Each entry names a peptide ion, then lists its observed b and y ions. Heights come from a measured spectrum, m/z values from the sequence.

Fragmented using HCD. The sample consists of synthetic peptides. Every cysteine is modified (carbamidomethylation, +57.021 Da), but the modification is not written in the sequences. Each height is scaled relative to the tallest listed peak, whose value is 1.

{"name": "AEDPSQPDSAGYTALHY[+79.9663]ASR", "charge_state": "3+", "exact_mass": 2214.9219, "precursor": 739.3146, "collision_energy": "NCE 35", "data": [[175.119, 0.17, "y1"], [201.087, 0.27, "b2"], [262.151, 0.04, "y2"], [316.114, 0.20, "b3"], [333.188, 0.14, "y3"], [357.142, 0.13, "y5^2+"], [413.167, 0.03, "b4"], [413.684, 0.08, "y6^2+"], [449.203, 0.04, "y7^2+"], [499.726, 0.08, "y8^2+"], [576.218, 0.31, "y4"], [581.258, 0.09, "y9^2+"], [609.769, 0.30, "y10^2+"], [628.257, 0.03, "b6"], [645.287, 0.13, "y11^2+"], [688.803, 0.41, "y12^2+"], [713.277, 0.59, "y5"], [746.317, 0.22, "y13^2+"], [794.843, 1.00, "y14^2+"], [826.361, 0.41, "y6"], [897.398, 0.46, "y7"], [902.389, 0.04, "y16^2+"], [998.445, 0.56, "y8"], [1161.509, 0.19, "y9"], [1218.530, 0.39, "y10"], [1289.567, 0.11, "y11"], [1376.599, 0.14, "y12"], [1491.626, 0.07, "y13"], [1588.679, 0.10, "y14"]]}

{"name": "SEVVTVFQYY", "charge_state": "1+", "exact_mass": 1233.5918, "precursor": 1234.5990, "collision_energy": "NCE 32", "data": [[182.081, 0.14, "y1"], [217.082, 0.43, "b2"], [316.150, 1.00, "b3"], [345.145, 0.22, "y2"], [415.219, 0.38, "b4"], [473.203, 0.05, "y3"], [516.266, 0.44, "b5"], [615.335, 0.17, "b6"], [620.271, 0.05, "y4"], [762.403, 0.05, "b7"], [890.462, 0.05, "b8"]]}

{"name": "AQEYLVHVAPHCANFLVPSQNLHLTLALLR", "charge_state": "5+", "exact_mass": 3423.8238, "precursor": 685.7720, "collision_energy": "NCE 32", "data": [[175.119, 0.13, "y1"], [200.103, 0.18, "b2"], [288.203, 0.02, "y2"], [329.146, 0.05, "b3"], [401.287, 0.02, "y3"], [431.266, 0.01, "y11^3+"], [468.803, 0.03, "y8^2+"], [472.324, 0.05, "y4"], [492.209, 0.02, "b4"], [492.628, 0.19, "y13^3+"], [530.921, 0.04, "b14^3+"], [579.944, 0.02, "b15^3+"], [582.367, 0.03, "y10^2+"], [585.408, 0.05, "y5"], [605.293, 0.02, "b5"], [623.322, 0.02, "b11^2+"], [646.396, 0.03, "y11^2+"], [689.912, 0.17, "y12^2+"], [703.338, 0.03, "b12^2+"], [704.361, 0.04, "b6"], [738.438, 1.00, "y13^2+"], [787.972, 0.14, "y14^2+"], [795.878, 0.27, "b14^2+"], [799.540, 0.16, "y7"], [805.442, 0.02, "y21^3+"], [841.420, 0.05, "b7"], [869.412, 0.32, "b15^2+"], [907.831, 0.02, "y24^3+"], [925.954, 0.09, "b16^2+"], [936.599, 0.22, "y8"], [940.489, 0.06, "b8"], [975.488, 0.02, "b17^2+"], [978.548, 0.02, "y26^3+"], [1011.526, 0.08, "b9"], [1049.683, 0.04, "y9"], [1163.726, 0.05, "y10"], [1378.817, 0.01, "y12"], [1475.869, 0.05, "y13"]]}

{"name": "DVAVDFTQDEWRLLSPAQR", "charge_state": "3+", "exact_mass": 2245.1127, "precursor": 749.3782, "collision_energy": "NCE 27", "data": [[175.119, 0.02, "y1"], [215.103, 0.30, "b2"], [286.140, 0.41, "b3"], [385.208, 0.05, "b4"], [470.788, 0.01, "y8^2+"], [471.267, 0.03, "y4"], [500.235, 0.01, "b5"], [558.299, 0.06, "y5"], [563.828, 0.05, "y9^2+"], [628.349, 0.07, "y10^2+"], [671.383, 0.02, "y6"], [685.862, 0.04, "y11^2+"], [749.892, 0.24, "y12^2+"], [800.416, 0.21, "y13^2+"], [873.950, 0.33, "y14^2+"], [931.463, 1.00, "y15^2+"], [980.997, 0.37, "y16^2+"], [1016.516, 0.45, "y17^2+"]]}

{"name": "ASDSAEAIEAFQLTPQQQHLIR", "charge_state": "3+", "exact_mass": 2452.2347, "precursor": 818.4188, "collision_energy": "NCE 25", "data": [[159.076, 0.28, "b2"], [175.119, 0.15, "y1"], [274.103, 0.15, "b3"], [288.203, 0.07, "y2"], [361.135, 0.24, "b4"], [401.287, 0.04, "y3"], [432.173, 0.22, "b5"], [510.291, 0.30, "y8^2+"], [538.346, 0.09, "y4"], [560.815, 0.15, "y9^2+"], [561.215, 0.24, "b6"], [617.357, 0.07, "y10^2+"], [632.252, 0.28, "b7"], [666.405, 0.04, "y5"], [681.386, 0.11, "y11^2+"], [745.336, 0.20, "b8"], [754.920, 0.30, "y12^2+"], [790.439, 0.35, "y13^2+"], [794.463, 0.07, "y6"], [854.960, 0.96, "y14^2+"], [874.379, 0.07, "b9"], [911.502, 0.83, "y15^2+"], [945.416, 0.11, "b10"], [947.021, 0.87, "y16^2+"], [1011.542, 1.00, "y17^2+"], [1019.574, 0.83, "y8"], [1047.061, 0.33, "y18^2+"], [1090.577, 0.26, "y19^2+"], [1092.484, 0.04, "b11"], [1120.622, 0.30, "y9"], [1140.069, 0.02, "b21^2+"], [1148.090, 0.28, "y20^2+"], [1191.606, 0.04, "y21^2+"], [1233.706, 0.13, "y10"], [1333.627, 0.02, "b13"], [1361.765, 0.04, "y11"], [1508.833, 0.02, "y12"]]}

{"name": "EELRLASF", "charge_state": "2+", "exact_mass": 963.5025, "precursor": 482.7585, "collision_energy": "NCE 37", "data": [[166.086, 1.00, "y1"], [253.118, 0.27, "y2"], [259.092, 0.04, "b2"], [528.278, 0.08, "b4"], [593.341, 0.08, "y5"], [641.362, 0.05, "b5"], [706.425, 0.22, "y6"], [712.399, 0.08, "b6"], [799.431, 0.06, "b7"], [835.467, 0.06, "y7"]]}

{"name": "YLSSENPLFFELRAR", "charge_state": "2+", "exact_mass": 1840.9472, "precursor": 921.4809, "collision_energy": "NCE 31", "data": [[175.119, 0.67, "y1"], [515.341, 0.33, "y4"], [574.832, 0.67, "y9^2+"], [631.854, 1.00, "y10^2+"], [783.407, 0.33, "y13^2+"], [1148.657, 0.33, "y9"]]}

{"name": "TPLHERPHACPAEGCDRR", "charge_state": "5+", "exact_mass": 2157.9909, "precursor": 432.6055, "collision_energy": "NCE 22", "data": [[166.114, 0.13, "y2^2+"], [175.119, 0.03, "y1"], [199.108, 0.05, "b2"], [320.815, 0.23, "y8^3+"], [331.220, 0.04, "y2"], [332.153, 0.14, "y5^2+"], [347.186, 0.02, "b9^3+"], [374.159, 0.03, "y9^3+"], [396.674, 0.31, "y6^2+"], [397.838, 0.04, "y10^3+"], [400.529, 0.25, "b10^3+"], [456.559, 0.01, "b12^3+"], [480.719, 1.00, "y8^2+"], [484.757, 0.17, "b8^2+"], [499.574, 0.01, "b13^3+"], [520.275, 0.09, "b9^2+"], [527.909, 0.02, "y13^3+"], [560.735, 0.05, "y9^2+"], [570.923, 0.10, "y14^3+"], [578.293, 0.02, "b5"], [596.253, 0.03, "y10^2+"], [600.291, 0.22, "b10^2+"], [616.609, 0.21, "y15^3+"], [654.304, 0.04, "y16^3+"], [684.336, 0.03, "b12^2+"], [748.857, 0.02, "b13^2+"]]}